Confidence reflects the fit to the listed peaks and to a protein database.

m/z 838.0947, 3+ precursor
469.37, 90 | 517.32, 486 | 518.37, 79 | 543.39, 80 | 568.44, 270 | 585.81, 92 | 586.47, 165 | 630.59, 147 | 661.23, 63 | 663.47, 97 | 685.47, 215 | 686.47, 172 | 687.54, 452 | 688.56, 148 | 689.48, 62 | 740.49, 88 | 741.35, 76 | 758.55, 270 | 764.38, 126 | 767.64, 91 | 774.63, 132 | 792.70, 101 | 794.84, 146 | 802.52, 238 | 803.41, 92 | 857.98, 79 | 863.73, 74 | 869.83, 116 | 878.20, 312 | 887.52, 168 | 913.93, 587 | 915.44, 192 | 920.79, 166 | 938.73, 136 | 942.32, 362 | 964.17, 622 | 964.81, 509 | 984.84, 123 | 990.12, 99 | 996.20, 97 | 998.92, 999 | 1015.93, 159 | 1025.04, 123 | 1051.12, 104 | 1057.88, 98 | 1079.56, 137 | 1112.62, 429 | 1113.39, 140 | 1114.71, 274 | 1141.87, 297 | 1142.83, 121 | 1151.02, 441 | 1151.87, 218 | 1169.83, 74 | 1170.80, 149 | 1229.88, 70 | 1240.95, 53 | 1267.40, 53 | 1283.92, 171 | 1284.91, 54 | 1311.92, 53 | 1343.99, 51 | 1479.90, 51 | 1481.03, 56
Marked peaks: 517.32 -> y4; 630.59 -> y5 +I; 687.54 -> y6 +G; 758.55 -> y7 +A; 887.52 -> y8 +E; 1229.88 -> y11 +TLQ; 964.17 -> y17(2+); 586.47 -> b5; 685.47 -> b6 +V; 1170.80 -> b10; 1283.92 -> b11 +I; 878.20 -> b15(2+); 913.93 -> b16(2+) +A; 942.32 -> b17(2+) +G; 998.92 -> b18(2+) +I; 1169.83 -> b21(2+) +NLD; 469.37 -> b4-H2O; 568.44 -> b5-H2O; 1479.90 -> b13-H2O; 740.49 -> y7-H2O or b13-H2O(2+); 518.37 -> y4 iso1; 688.56 -> y6 iso1; 1284.91 -> b11 iso1
Sequence: [Acetyl]-VEESVVNQGWITLQEAGINLDR
Certainty: favoured, 80%
Could also be: none close
Observed mass: 2511.262 Da

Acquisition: Origin (species): Homo sapiens. Experimental condition: strain: MDA-MB-231; material: cells; extract: avidin pulldown of biotinylated proteins. The digestion used trypsin. Analysis was carried out on LTQ Orbitrap Velos. Expect fragment mass errors of up to 0.5 m/z.